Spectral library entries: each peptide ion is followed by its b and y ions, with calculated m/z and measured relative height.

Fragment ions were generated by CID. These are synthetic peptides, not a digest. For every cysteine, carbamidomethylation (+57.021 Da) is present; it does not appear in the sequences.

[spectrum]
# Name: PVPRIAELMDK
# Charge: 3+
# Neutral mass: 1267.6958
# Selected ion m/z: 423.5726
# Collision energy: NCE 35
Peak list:
197.128 -- 6 b2,
506.264 -- 2 y4,
536.795 -- 100 y9++,
561.802 -- 2 b10++,
586.329 -- 2 y10++

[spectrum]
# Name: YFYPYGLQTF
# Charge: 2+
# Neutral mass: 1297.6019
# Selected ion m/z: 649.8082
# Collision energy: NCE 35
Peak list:
267.134 -- 9 y2,
311.139 -- 28 b2,
395.193 -- 13 y3,
474.202 -- 53 b3,
508.277 -- 7 y4,
565.298 -- 13 y5,
571.255 -- 6 b4,
728.361 -- 5 y6,
734.318 -- 14 b5,
791.340 -- 9 b6,
825.414 -- 100 y7,
904.424 -- 24 b7,
988.477 -- 2 y8,
1032.483 -- 14 b8,
1133.530 -- 8 b9

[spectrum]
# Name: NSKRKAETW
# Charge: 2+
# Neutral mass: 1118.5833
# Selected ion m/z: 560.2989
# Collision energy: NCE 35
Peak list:
202.082 -- 2 b2,
205.097 -- 24 y1,
306.145 -- 24 y2,
407.730 -- 16 b7++,
435.187 -- 6 y3,
458.254 -- 100 b8++,
459.761 -- 16 y7++,
486.278 -- 12 b4,
503.277 -- 22 y8++,
506.225 -- 6 y4,
614.373 -- 10 b5,
634.320 -- 8 y5,
685.410 -- 12 b6,
790.421 -- 10 y6,
814.453 -- 33 b7,
915.501 -- 14 b8,
918.516 -- 8 y7

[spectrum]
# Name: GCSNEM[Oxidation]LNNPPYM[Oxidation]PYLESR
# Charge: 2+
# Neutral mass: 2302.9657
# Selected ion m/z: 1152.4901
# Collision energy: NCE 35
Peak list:
391.194 -- 2 y3,
504.278 -- 4 y4,
634.803 -- 1 y10++,
764.394 -- 43 y6,
808.296 -- 2 b7,
911.429 -- 12 y7,
922.339 -- 4 b8,
1036.382 -- 28 b9,
1074.492 -- 2 y8,
1133.435 -- 3 b10,
1171.545 -- 10 y9,
1268.598 -- 100 y10,
1382.641 -- 13 y11,
1393.551 -- 5 b12,
1496.684 -- 7 y12,
1540.587 -- 15 b13,
1609.768 -- 3 y13,
1756.803 -- 1 y14,
1800.703 -- 2 b15,
1913.787 -- 2 b16

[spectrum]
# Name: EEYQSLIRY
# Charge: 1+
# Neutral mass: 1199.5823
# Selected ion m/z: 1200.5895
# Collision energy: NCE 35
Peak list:
451.266 -- 1 y3,
564.350 -- 3 y4,
637.246 -- 3 b5,
651.382 -- 5 y5,
750.330 -- 3 b6,
779.441 -- 15 y6,
863.415 -- 2 b7,
942.504 -- 100 y7,
1019.516 -- 40 b8,
1071.547 -- 37 y8

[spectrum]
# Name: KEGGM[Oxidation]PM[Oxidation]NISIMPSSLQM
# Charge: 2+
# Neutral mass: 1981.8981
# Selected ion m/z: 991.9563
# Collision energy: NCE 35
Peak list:
391.201 -- 2 y3,
478.233 -- 4 y4,
495.723 -- 9 b9++,
519.223 -- 5 b5,
565.265 -- 2 y5,
595.781 -- 2 b11++,
616.276 -- 2 b6,
661.301 -- 3 b12++,
662.318 -- 83 y6,
709.827 -- 4 b13++,
763.311 -- 3 b7,
793.358 -- 50 y7,
796.859 -- 5 b15++,
853.402 -- 13 b16++,
877.354 -- 8 b8,
906.442 -- 7 y8,
917.431 -- 33 b17++,
1077.470 -- 5 b10,
1106.558 -- 2 y10,
1190.554 -- 48 b11,
1220.601 -- 2 y11,
1321.595 -- 100 b12,
1418.648 -- 2 b13,
1464.690 -- 10 y13,
1505.680 -- 5 b14,
1592.712 -- 7 b15,
1611.725 -- 3 y14,
1705.796 -- 12 b16

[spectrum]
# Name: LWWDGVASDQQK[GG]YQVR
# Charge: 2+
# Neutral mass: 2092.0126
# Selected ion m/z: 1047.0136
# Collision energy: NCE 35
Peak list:
300.171 -- 2 b2,
402.246 -- 11 y3,
486.250 -- 3 b3,
565.309 -- 31 y4,
601.277 -- 8 b4,
633.315 -- 2 y9++,
658.298 -- 2 b5,
668.834 -- 4 y10++,
718.368 -- 1 y11++,
746.879 -- 15 y12++,
757.367 -- 15 b6,
804.392 -- 9 y13++,
807.447 -- 23 y5,
828.404 -- 11 b7,
897.432 -- 67 y14++,
915.436 -- 4 b8,
935.506 -- 18 y6,
990.472 -- 38 y15++,
1030.463 -- 8 b9,
1063.564 -- 34 y7,
1158.521 -- 3 b10,
1178.591 -- 27 y8,
1265.623 -- 73 y9,
1286.580 -- 4 b11,
1336.660 -- 100 y10,
1435.729 -- 8 y11,
1492.750 -- 33 y12,
1528.718 -- 12 b12,
1607.777 -- 14 y13,
1691.781 -- 8 b13,
1793.857 -- 5 y14,
1819.840 -- 3 b14,
1918.908 -- 11 b15

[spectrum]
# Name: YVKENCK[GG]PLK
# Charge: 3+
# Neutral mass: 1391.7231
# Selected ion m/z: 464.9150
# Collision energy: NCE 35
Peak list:
147.113 -- 4 y1,
260.197 -- 1 y2,
263.139 -- 17 b2,
300.197 -- 3 y4++,
357.250 -- 45 y3,
380.213 -- 11 y5++,
391.234 -- 2 b3,
397.679 -- 5 b6++,
437.234 -- 16 y6++,
518.748 -- 22 b7++,
520.277 -- 4 b4,
565.803 -- 100 y8++,
567.274 -- 11 b8++,
599.388 -- 14 y4,
615.337 -- 21 y9++,
623.816 -- 17 b9++,
634.320 -- 4 b5,
759.418 -- 4 y5,
794.350 -- 1 b6

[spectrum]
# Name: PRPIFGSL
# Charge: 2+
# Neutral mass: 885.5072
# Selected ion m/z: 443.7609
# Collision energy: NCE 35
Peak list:
132.102 -- 9 y1,
219.134 -- 31 y2,
254.161 -- 54 b2,
276.155 -- 9 y3,
306.187 -- 2 b5++,
334.698 -- 8 b6++,
378.214 -- 100 b7++,
423.224 -- 18 y4,
464.298 -- 41 b4,
611.366 -- 45 b5,
633.361 -- 50 y6,
668.388 -- 45 b6,
755.420 -- 46 b7,
789.462 -- 2 y7

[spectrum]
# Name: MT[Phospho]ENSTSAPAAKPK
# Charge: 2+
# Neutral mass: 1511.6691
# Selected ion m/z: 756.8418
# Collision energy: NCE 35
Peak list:
244.166 -- 21 y2,
313.062 -- 2 b2,
372.261 -- 12 y3,
385.232 -- 3 y8++,
435.756 -- 2 y9++,
442.104 -- 31 b3,
443.298 -- 16 y4,
514.335 -- 11 y5,
536.293 -- 8 y11++,
556.147 -- 3 b4,
600.815 -- 55 y12++,
611.388 -- 100 y6,
635.263 -- 4 b12++,
643.179 -- 4 b5,
682.425 -- 28 y7,
683.789 -- 14 b13++,
691.322 -- 15 y13++,
744.227 -- 4 b6,
769.457 -- 31 y8,
831.259 -- 2 b7,
870.504 -- 17 y9,
902.296 -- 6 b8,
957.536 -- 14 y10,
1070.386 -- 3 b10,
1071.579 -- 18 y11,
1141.423 -- 3 b11,
1200.622 -- 2 y12,
1269.518 -- 14 b12